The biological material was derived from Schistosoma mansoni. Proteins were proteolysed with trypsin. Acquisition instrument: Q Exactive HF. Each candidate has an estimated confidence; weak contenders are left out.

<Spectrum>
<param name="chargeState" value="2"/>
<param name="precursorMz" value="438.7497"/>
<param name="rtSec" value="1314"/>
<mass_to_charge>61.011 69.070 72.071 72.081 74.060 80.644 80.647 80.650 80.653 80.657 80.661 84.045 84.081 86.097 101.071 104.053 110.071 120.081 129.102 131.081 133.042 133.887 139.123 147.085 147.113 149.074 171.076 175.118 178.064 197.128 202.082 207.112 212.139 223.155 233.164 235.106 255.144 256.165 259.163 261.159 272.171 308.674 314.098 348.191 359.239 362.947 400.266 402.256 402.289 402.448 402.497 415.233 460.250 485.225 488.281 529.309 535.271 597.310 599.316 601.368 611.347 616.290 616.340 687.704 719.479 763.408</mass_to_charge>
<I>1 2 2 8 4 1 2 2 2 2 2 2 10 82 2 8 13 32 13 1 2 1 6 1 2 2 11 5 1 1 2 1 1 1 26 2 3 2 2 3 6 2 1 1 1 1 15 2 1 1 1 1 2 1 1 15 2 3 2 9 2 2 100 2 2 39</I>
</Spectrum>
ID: IFSEKPR
Confidence in the match: very high, 99%
Modifications: none
Formula: C40H65N11O11
Intensity explained: 71%
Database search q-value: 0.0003
Neutral mass: 875.485 Da
Order not fixed by the main ion series: none
Peaks accounted for:
84.045 E-18 immonium
84.081 K-17 immonium
86.097 L/I immonium
120.081 F immonium
175.118 y1
207.112 int. FS-28
233.164 a2
235.106 int. FS
255.144 y2-17
261.159 b2
272.171 y2
308.674 y5^2+
348.191 b3
400.266 y3
529.309 y4
599.316 y5-17
616.340 y5
763.408 y6